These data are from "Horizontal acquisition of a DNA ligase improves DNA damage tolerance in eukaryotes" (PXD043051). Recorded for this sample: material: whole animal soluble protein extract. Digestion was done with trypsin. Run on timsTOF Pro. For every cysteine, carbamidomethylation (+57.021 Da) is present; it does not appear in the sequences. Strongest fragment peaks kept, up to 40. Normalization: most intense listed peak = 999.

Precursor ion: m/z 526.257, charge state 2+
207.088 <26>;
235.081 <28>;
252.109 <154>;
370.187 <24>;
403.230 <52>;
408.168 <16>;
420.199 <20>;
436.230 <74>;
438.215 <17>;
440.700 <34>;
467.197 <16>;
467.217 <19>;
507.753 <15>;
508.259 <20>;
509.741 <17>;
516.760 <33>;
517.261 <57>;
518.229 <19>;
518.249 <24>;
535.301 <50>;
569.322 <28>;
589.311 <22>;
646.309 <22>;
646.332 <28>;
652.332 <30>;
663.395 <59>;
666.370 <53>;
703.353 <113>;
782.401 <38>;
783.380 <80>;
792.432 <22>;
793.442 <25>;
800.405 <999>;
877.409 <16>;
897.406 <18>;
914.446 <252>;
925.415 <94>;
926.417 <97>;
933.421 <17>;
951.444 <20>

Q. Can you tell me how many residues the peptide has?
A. It has 9 residues.

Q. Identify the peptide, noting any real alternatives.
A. HNPGGWVER
Est. probability: 99%

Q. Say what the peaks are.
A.
ion	m/z
y3	403.230
y4	589.311
y5	646.332
y6	703.353
y7	800.405
y8	914.446
b2	252.109
y7-H2O	782.401
y7-NH3	783.380
b2-NH3	235.081